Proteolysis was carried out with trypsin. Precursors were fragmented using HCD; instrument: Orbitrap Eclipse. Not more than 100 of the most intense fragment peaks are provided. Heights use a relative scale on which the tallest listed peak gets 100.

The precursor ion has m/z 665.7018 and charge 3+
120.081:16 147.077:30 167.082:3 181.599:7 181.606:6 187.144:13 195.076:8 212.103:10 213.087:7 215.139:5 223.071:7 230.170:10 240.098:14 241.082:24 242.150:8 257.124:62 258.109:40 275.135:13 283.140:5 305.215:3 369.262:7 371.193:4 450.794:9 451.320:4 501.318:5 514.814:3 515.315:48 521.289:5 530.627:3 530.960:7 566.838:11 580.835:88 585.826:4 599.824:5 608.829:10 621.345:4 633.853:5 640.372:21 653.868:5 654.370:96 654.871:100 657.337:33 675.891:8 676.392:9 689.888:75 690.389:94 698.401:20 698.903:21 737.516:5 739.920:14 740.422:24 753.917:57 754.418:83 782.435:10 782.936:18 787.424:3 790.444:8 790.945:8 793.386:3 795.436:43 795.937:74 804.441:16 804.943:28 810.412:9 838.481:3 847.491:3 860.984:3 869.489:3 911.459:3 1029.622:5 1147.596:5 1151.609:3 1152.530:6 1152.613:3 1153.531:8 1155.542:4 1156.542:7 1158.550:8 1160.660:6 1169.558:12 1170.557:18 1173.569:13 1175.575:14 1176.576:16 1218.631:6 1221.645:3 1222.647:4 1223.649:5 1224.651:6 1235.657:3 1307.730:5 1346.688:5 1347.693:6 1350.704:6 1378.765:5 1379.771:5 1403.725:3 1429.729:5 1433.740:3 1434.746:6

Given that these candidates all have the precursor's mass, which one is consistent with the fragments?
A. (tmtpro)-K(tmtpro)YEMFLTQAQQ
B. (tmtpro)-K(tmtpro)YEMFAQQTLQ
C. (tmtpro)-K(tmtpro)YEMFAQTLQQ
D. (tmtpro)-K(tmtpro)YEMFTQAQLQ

Candidate C: (tmtpro)-K(tmtpro)YEMFAQTLQQ. The number of matched b and y ions is 12 for A, 13 for B, 16 for C and 11 for D.

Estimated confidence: 99%
Ions assigned: 120.081 (immonium F), 147.077 (y1), 257.124 (y2-H2O), 258.109 (y2-NH3), 275.135 (y2), 305.215 (tag ion), 369.262 (b1(2+)), 371.193 (y3-NH3), 450.794 (b2(2+)), 515.315 (b3(2+)), 580.835 (b4(2+)), 654.370 (b5(2+)), 654.871 (b5(2+)+i), 689.888 (b6(2+)), 690.389 (b6(2+)+i), 737.516 (b1), 753.917 (b7(2+)), 754.418 (b7(2+)+i), 795.436 (b8-H2O(2+)), 795.937 (b8-H2O(2+)+i), 804.441 (b8(2+)), 804.943 (b8(2+)+i), 860.984 (b9(2+)), 1029.622 (b3), 1160.660 (b4), 1307.730 (b5), 1378.765 (b6), 1379.771 (b6+i)